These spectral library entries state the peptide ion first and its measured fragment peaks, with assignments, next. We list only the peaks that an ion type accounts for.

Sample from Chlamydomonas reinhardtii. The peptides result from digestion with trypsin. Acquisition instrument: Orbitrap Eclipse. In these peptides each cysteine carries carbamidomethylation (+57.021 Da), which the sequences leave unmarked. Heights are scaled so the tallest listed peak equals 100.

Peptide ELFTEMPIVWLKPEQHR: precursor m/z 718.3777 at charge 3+
175.118 = 14.2 <y1>
215.139 = 72.2 <a2>
243.134 = 31.1 <b2>
249.123 = 23.8 <int(FT)>
547.300 = 20.8 <y8²⁺>
666.332 = 54.8 <y5>
701.901 = 100.0 <y11²⁺>
767.422 = 56.0 <y12²⁺>
767.922 = 92.7 <y12²⁺ iso1>
794.425 = 28.3 <y6>
831.941 = 47.8 <y13²⁺>
882.467 = 66.8 <y14²⁺>
956.000 = 78.4 <y15²⁺>
1093.589 = 26.3 <y8>
Estimated probability: 99%

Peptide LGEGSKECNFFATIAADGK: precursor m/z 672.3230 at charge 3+
171.113 = 17.6 <b2>
187.071 = 5.2 <int(GE)>
204.134 = 18.2 <y2>
300.156 = 14.6 <b3>
319.161 = 15.9 <y3>
364.701 = 7.3 <y8-H2O²⁺>
390.199 = 18.9 <y4>
402.200 = 7.5 <int(EGSK)>
461.235 = 51.1 <y5>
488.213 = 6.5 <b9²⁺>
553.238 = 9.4 <b10-NH3²⁺>
561.748 = 31.9 <b10²⁺>
574.320 = 24.9 <y6>
626.774 = 8.1 <b11-NH3²⁺>
635.282 = 10.0 <b11²⁺>
662.289 = 6.5 <b12-NH3²⁺>
662.789 = 9.7 <b12-NH3²⁺ iso1>
666.319 = 10.1 <parent-H2O³⁺>
666.652 = 22.8 <parent-NH3³⁺>
675.367 = 76.4 <y7>
728.393 = 7.3 <y8-H2O>
746.404 = 100.0 <y8>
849.399 = 6.8 <y16-H2O²⁺>
858.410 = 40.7 <y16²⁺>
875.464 = 8.8 <y9-H2O>
893.473 = 62.5 <y9>
922.929 = 13.4 <y17²⁺>
951.438 = 29.4 <y18²⁺>
951.940 = 47.4 <y18²⁺ iso1>
975.421 = 20.6 <b9>
1040.540 = 10.3 <y10>
1122.488 = 24.2 <b10>
Estimated probability: 99%

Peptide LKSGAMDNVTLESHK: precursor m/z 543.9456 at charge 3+
187.144 = 11.0 <int(TL-CO)>
215.139 = 4.9 <int(TL)>
216.098 = 10.9 <int(SGA)>
225.098 = 4.8 <int(SH)>
225.160 = 5.0 <b2-NH3>
242.186 = 23.5 <b2>
266.162 = 3.8 <y2-H2O>
284.171 = 11.8 <y2>
347.138 = 4.2 <int(SGAM)>
357.692 = 12.2 <y6²⁺>
371.204 = 18.4 <y3>
400.684 = 4.3 <b8-NH3²⁺>
409.198 = 10.2 <b8²⁺>
458.733 = 4.2 <b9²⁺>
464.247 = 3.6 <y8²⁺>
467.224 = 4.0 <int(LESH)>
482.235 = 6.4 <y4-H2O>
500.247 = 25.5 <y4>
506.252 = 10.8 <y14³⁺>
509.252 = 4.1 <b10²⁺>
537.944 = 23.1 <parent-H2O³⁺>
587.283 = 7.7 <y10²⁺>
588.318 = 5.1 <b6>
595.320 = 4.6 <y5-H2O>
613.330 = 35.3 <y5>
651.312 = 7.8 <y12²⁺>
685.821 = 11.8 <y13-H2O²⁺>
694.827 = 83.9 <y13²⁺>
696.366 = 8.6 <y6-H2O>
703.343 = 9.4 <b7>
714.377 = 100.0 <y6>
758.874 = 10.2 <y14²⁺>
799.375 = 6.1 <b8-H2O>
813.447 = 8.9 <y7>
817.386 = 33.3 <b8>
916.452 = 7.2 <b9>
927.487 = 9.1 <y8>
1042.517 = 9.5 <y9>
Estimated probability: 99%

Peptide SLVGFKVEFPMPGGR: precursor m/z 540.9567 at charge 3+
173.128 = 58.0 <a2>
193.611 = 16.5 <y4²⁺>
201.106 = 8.1 <int(PM-CO)>
201.123 = 24.2 <b2>
229.100 = 4.5 <int(PM)>
276.170 = 4.4 <int(FK)>
289.161 = 5.4 <y3>
300.191 = 5.9 <b3>
307.657 = 11.7 <y6²⁺>
368.204 = 4.7 <y4-H2O>
369.188 = 9.7 <y4-NH3>
386.215 = 100.0 <y4>
432.260 = 8.7 <int(VGFK)>
504.282 = 16.8 <b5>
517.256 = 15.6 <y5>
552.808 = 8.4 <b10²⁺>
559.295 = 8.4 <y10²⁺>
614.308 = 55.6 <y6>
661.339 = 26.9 <y12²⁺>
710.874 = 62.4 <y13²⁺>
761.376 = 12.3 <y7>
860.486 = 18.0 <b8>
890.418 = 21.4 <y8>
989.485 = 17.5 <y9>
1007.555 = 23.4 <b9>
Estimated probability: 99%